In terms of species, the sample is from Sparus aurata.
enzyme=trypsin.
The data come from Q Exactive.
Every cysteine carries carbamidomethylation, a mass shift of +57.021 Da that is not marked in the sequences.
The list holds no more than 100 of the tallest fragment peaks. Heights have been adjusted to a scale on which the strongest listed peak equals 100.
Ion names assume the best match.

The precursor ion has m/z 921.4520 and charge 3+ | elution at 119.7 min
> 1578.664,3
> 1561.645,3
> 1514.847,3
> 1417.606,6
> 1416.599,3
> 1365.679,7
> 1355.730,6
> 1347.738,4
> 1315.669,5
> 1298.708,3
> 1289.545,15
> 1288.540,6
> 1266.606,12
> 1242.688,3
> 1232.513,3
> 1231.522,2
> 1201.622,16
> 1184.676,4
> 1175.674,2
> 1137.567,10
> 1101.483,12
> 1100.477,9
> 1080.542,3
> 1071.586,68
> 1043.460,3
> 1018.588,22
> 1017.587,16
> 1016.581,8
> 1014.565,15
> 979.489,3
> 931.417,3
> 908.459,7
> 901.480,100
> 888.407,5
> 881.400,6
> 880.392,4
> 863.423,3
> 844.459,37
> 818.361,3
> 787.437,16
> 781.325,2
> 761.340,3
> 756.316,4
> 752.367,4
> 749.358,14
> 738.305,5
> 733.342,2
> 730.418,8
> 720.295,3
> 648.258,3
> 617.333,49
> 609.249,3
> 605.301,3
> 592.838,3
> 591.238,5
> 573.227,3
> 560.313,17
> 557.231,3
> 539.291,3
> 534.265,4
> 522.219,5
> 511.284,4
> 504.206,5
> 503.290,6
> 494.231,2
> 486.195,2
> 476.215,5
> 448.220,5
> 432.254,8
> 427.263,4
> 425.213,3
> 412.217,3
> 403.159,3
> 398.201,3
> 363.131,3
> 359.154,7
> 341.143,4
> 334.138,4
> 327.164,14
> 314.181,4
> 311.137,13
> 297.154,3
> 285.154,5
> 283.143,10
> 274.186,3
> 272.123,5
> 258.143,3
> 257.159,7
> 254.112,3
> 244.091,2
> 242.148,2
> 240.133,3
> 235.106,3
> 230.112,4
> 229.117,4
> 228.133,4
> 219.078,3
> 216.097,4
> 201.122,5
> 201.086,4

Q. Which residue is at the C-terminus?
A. That is arginine (R).

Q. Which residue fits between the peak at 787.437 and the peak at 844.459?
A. Between the peaks lies a gap of 57.022, matching glycine (G), for which the residue mass is 57.021.

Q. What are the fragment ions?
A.
274.186	y2 +VR
432.254	y4 +GT
503.290	y5 +A
560.313	y6 +G
617.333	y7 +G
730.418	y8 +L
787.437	y9 +G
844.459	y10 +G
901.480	y11 +G
1014.565	y12 +L
1071.586	y13 +G
1184.676	y14 +I
592.838	y14++
1298.708	y16 +GG
1355.730	y17 +G
931.417	b8
1578.664	b17
257.159	y2-NH3
272.123	b3-H2O
359.154	b4-H2O
522.219	b5-H2O
609.249	b6-H2O
756.316	b7-H2O
1231.522	b12-H2O
1288.540	b13-H2O
1561.645	b17-NH3
781.325	b17-NH3++
201.122	internal-TV
216.097	internal-GGT
228.133	internal-GGI
230.112	internal-AGT
235.106	internal-SF
240.133	internal-GTV-H2O
258.143	internal-GTV
285.154	internal-GGGI

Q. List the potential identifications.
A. TSTSYSFR(+0.98)SSSGGTGGGIGLGGGLGGAGTVR, highly likely, 90%

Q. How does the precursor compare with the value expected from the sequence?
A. Calculated m/z: 921.4495; error: +2.7 ppm.

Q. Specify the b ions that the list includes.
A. b8 and b17.

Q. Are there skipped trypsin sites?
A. Missed cleavages: none.

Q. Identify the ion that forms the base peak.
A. m/z 901.480 is identified as y11, representing the last 11 residues (GGGLGGAGTVR), charge 1+.